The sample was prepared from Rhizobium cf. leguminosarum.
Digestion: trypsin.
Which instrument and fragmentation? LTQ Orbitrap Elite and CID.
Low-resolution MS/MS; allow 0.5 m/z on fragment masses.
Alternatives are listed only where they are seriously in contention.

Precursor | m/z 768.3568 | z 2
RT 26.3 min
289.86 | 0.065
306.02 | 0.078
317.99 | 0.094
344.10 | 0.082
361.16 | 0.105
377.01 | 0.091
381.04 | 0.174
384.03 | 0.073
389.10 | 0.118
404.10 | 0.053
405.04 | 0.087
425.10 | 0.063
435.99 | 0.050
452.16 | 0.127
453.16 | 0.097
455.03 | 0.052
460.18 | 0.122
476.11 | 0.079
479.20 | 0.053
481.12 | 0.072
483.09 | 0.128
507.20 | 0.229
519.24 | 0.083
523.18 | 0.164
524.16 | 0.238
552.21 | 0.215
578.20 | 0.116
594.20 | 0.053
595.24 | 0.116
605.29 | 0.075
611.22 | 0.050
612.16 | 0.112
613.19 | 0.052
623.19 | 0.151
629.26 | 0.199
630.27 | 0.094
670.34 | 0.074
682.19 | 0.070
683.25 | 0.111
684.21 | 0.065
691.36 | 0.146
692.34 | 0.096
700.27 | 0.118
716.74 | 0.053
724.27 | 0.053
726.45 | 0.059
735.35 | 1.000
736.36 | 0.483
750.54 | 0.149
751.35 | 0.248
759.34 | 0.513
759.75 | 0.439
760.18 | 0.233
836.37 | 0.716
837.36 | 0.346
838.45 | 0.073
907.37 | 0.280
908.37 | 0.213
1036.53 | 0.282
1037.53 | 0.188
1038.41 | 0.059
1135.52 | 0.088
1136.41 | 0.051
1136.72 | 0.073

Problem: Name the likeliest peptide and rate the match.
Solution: QSGQVEAPGYDAASR
Estimated confidence: very strong, 99%

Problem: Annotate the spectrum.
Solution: 836.37 is y8 | 759.34 is parent-H2O++ | 837.36 is y8 isotope | 1036.53 is y10 | 907.37 is y9 | 629.26 is b6 | 1037.53 is y10 isotope | 483.09 is b5-NH3 | 700.27 is b7 | 612.16 is b6-NH3 | 683.25 is b7-NH3 | 630.27 is b6 isotope | 1135.52 is y11 | 519.24 is y5 | 384.03 is b4-NH3 | 684.21 is b7-NH3 isotope | 404.10 is y4 | 613.19 is b6-NH3 isotope | 1136.41 is y11 isotope | 611.22 is b6-H2O

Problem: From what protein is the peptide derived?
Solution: D,D-heptose 1,7-bisphosphate phosphatase (HFO42_19560, A0AAJ1AAJ1, Rhizobium leguminosarum), residues 538 to 552 (shared; other genes: 3).